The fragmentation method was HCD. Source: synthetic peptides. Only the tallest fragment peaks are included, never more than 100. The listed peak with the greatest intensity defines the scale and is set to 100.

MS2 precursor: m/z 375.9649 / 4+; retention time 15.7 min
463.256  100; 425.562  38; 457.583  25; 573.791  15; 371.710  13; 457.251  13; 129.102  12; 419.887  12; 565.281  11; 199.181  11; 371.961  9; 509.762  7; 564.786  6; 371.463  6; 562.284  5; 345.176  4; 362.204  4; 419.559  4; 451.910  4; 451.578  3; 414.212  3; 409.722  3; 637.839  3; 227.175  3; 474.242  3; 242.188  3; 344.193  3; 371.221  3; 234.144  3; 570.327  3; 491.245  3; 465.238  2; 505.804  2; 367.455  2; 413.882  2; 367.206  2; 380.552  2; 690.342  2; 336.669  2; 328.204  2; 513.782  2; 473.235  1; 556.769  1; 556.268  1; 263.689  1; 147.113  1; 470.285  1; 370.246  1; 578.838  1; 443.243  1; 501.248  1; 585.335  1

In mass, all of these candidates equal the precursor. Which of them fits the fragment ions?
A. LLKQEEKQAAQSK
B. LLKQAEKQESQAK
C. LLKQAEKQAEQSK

Candidate C: LLKQAEKQAEQSK.

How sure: very strong, 99%
Fragment assignments: y1-H2O (129.10) | y1 (147.11) | a2 (199.18) | b2 (227.18) | y2 (234.14) | internal-LK (242.19) | y6-H2O^2 (336.67) | y3-H2O (344.19) | y3-NH3 (345.18) | y3 (362.20) | internal-LKQ (370.25) | prec-H2O^4 (371.46) | prec-NH3^4 (371.71) | prec-NH3^4 iso1 (371.96) | b10^3 (380.55) | y7^2 (409.72) | y11^3 (425.56) | y12^3 (463.26) | y8-H2O^2 (465.24) | b8^2 (470.29) | y4-H2O (473.24) | y8^2 (474.24) | y4 (491.25) | y9-NH3^2 (501.25) | b9^2 (505.80) | y9^2 (509.76) | y5 (562.28) | y10-H2O^2 (564.79) | y10-NH3^2 (565.28) | b10^2 (570.33) | y10^2 (573.79) | y11^2 (637.84) | y6 (690.34)